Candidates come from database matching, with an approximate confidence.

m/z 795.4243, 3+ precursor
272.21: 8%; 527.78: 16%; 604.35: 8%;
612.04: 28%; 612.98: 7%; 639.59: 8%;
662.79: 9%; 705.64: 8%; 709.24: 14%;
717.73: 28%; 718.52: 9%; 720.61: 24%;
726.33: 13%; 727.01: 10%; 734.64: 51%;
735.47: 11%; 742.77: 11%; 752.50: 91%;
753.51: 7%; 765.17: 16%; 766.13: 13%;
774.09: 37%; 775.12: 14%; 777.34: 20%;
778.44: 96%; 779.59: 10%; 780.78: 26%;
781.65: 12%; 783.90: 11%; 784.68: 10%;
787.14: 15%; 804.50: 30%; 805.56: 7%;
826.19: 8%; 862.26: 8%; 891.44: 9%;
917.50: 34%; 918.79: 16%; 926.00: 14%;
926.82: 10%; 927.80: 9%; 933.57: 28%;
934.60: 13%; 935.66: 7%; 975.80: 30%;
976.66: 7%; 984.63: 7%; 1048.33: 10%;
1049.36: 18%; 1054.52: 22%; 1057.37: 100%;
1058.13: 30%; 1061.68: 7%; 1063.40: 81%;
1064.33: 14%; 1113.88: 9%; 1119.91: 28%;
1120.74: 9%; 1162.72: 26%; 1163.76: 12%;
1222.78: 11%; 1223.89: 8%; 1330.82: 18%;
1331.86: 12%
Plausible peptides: {"(+57.02)-TLYVQRDQTPAHLSLSQELK": "80%"}
Measured neutral mass: 2383.251 Da
Identified fragments: {"y18++": 1057.37, "b18++": 1063.40, "b12++": 734.64, "y8": 917.50, "y7": 804.50, "y17++": 975.80, "b19++": 1119.91, "y11++": 612.04, "y6 or y13-H2O++": 717.73, "b7": 933.57, "b9": 1162.72, "b11": 1330.82, "y9++ or b13+++": 527.78, "b18+++": 709.24, "b9 isotope": 1163.76, "b11 isotope": 1331.86, "y14++": 783.90, "y11": 1222.78, "y18-H2O++": 1048.33, "y12++": 662.79, "b15++": 891.44, "y19++": 1113.88, "y15++": 862.26, "y11 isotope": 1223.89, "y5": 604.35, "b2": 272.21, "y7 isotope": 805.56, "b8": 1061.68}

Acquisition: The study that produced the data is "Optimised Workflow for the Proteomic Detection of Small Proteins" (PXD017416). The sample was taken from Bacillus subtilis subsp. subtilis str. 168. Recorded for this sample: strain: 168 trp+; material: cells; extract: Lys-C digest; method: LTQ Orbitrap Elite, CID. The technique used to fragment the peptides was CID. MS2 resolution: low (0.5 m/z tolerance).